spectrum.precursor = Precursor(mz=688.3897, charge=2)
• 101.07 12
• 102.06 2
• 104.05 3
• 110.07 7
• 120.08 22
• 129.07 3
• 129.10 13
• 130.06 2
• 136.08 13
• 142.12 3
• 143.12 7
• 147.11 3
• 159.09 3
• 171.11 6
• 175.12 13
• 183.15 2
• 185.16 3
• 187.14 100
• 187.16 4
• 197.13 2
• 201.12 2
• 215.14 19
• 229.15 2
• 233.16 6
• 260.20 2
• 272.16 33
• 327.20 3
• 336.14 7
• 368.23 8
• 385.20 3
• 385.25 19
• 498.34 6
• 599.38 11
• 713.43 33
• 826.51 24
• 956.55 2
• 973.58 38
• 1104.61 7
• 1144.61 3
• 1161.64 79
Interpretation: TIGMFINTLPIR
Estimated confidence: 0.99
Formula: C63H106N16O16S
Mass error: -3.3 ppm
Share of listed intensity explained: 82%
Backbone bonds with an ion: 9 of 11
Protein match: Bacitracin synthetase (bacD, Q8DTJ8)
Organism: Streptococcus mutans
Measured neutral mass: 1374.765 Da
Residues the ladder does not order: T1-I2, P10-I11
Peaks accounted for: 175.12 y1 | 385.25 y3 | 498.34 y4 | 599.38 y5 | 713.43 y6 | 826.51 y7 | 973.58 y8 | 1161.64 y10 | 215.14 b2 | 272.16 b3 | 368.23 y3-NH3 | 956.55 y8-NH3 | 1144.61 y10-NH3 | 197.13 b2-H2O | 187.14 a2 | 143.12 internal IG-CO | 171.11 internal IG | 336.14 internal GMF | 104.05 imm M | 120.08 imm F

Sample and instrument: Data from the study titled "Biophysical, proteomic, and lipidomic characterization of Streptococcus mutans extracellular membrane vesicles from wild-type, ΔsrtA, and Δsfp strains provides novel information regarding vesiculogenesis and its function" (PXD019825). The material is from Streptococcus mutans serotype C. Experimental condition: material: cytoplasmic membrane; medium: Terleckyj defined medium; genotype: srtA deletion. The protease used was trypsin. Instrument for these spectra: Q Exactive HF.